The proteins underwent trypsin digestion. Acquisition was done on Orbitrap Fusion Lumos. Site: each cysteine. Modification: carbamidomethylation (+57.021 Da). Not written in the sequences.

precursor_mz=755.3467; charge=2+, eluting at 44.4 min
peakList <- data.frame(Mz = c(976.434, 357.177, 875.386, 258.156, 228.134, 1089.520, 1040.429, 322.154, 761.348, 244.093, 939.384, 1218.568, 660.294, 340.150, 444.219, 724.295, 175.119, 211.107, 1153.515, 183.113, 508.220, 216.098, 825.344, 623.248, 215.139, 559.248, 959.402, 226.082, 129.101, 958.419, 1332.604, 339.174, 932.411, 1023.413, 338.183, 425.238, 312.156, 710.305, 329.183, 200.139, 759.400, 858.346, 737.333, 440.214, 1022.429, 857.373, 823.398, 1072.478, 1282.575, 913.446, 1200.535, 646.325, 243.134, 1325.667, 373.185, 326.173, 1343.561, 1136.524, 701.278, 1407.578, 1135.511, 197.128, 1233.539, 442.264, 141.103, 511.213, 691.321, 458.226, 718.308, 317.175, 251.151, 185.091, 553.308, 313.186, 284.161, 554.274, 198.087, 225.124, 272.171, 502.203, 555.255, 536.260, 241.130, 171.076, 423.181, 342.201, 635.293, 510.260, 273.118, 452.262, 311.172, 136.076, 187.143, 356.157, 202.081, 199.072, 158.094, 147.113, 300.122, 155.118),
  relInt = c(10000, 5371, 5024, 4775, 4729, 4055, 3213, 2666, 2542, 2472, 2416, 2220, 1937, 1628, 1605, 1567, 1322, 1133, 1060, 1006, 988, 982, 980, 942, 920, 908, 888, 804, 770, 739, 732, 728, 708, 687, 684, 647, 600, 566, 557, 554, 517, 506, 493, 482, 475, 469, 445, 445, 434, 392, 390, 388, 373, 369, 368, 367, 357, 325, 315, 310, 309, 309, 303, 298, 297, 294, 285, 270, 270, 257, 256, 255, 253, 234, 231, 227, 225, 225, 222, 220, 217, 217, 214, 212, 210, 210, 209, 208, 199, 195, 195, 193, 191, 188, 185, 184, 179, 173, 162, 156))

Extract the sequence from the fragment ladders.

Precursor at m/z 755.3467 and 2+, hence neutral mass 1508.679 Da.

Take water plus a proton (19.018) as the start and read the y series from the C-terminus:
y1 175.119: +156.101 = R
y2 322.154: +147.035 = M(+15.99)
y? 508.220: +186.066 = possibly W, or A + D, or E + G (order not shown)
y? 623.248: +115.028 = D
y? 724.295: +101.047 = T
y? 825.344: +101.049 = T
y? 939.384: +114.040 = N
y? 1040.429: +101.045 = T
y? 1153.515: +113.086 = L/I
From the last y ion up to MH+: 356.17 = unidentified residues

Reading the b ions from the N-terminus, with a proton (1.007) as the start:
b2 228.134: +227.127 = possibly A + R, or L/I + N, or Q + V (order not shown)
b3 357.177: +129.043 = E

Result: {227.127}ELTNTTD{186.066}M[+15.9949]R, incomplete where a mass is shown. L is written for L/I.

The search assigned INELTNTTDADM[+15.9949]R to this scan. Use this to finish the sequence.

227.127: IN, 227.127 by calculation
186.066: AD, 186.064 by calculation
The whole peptide comes to 1508.678 Da, against 1508.679 measured.

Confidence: almost certain, 99%
Ion assignments:
158.094  y(1)-NH3
175.119  y(1)
200.139  a(2)
211.107  b(2)-NH3
228.134  b(2)
258.156  y(2)-CH4SO
322.154  y(2)
329.183  a(3)
340.150  b(3)-NH3
357.177  b(3)
373.185  y(3)-CH4SO
444.219  y(4)-CH4SO
458.226  internal NELT
508.220  y(4)
559.248  y(5)-CH4SO
623.248  y(5)
660.294  y(6)-CH4SO
724.295  y(6)
761.348  y(7)-CH4SO
825.344  y(7)
875.386  y(8)-CH4SO
939.384  y(8)
976.434  y(9)-CH4SO
1022.429  y(9)-H2O
1023.413  y(9)-NH3
1040.429  y(9)
1089.520  y(10)-CH4SO
1135.511  y(10)-H2O
1136.524  y(10)-H2O isotope
1153.515  y(10)
1218.568  y(11)-CH4SO
1332.604  y(12)-CH4SO